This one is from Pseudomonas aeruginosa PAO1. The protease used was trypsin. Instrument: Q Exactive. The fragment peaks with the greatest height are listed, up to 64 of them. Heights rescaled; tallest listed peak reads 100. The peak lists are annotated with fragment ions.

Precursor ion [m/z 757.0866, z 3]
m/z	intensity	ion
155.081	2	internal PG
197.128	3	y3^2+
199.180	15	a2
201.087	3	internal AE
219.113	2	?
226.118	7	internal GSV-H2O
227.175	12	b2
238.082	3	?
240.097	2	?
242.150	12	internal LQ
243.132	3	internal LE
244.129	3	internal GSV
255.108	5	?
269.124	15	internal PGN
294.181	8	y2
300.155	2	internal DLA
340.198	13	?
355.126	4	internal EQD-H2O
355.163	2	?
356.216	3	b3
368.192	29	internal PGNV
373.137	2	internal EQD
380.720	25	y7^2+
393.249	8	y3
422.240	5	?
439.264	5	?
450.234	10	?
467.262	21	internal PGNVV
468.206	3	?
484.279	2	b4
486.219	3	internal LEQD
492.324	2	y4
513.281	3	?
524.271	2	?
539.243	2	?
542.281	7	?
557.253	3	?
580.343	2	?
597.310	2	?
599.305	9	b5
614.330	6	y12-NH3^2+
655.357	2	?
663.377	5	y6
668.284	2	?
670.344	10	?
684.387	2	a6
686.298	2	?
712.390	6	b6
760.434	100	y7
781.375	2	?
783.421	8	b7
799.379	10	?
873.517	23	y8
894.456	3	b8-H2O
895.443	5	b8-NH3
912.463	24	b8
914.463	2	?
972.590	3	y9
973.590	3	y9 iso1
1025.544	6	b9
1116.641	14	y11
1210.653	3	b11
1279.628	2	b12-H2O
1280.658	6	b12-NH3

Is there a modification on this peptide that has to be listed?
Negative.

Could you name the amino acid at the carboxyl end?
The residue is lysine (K).

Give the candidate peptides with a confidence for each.
ILEQDLAELQGSVIPGNVVFK
Posterior probability: 99%

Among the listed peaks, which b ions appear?
b2, b3, b4, b5, b6, b7, b8, b9 and b11.

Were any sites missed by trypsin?
None.

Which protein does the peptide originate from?
Alanine--tRNA ligase (alaS, Q9I553), residues 375 to 395.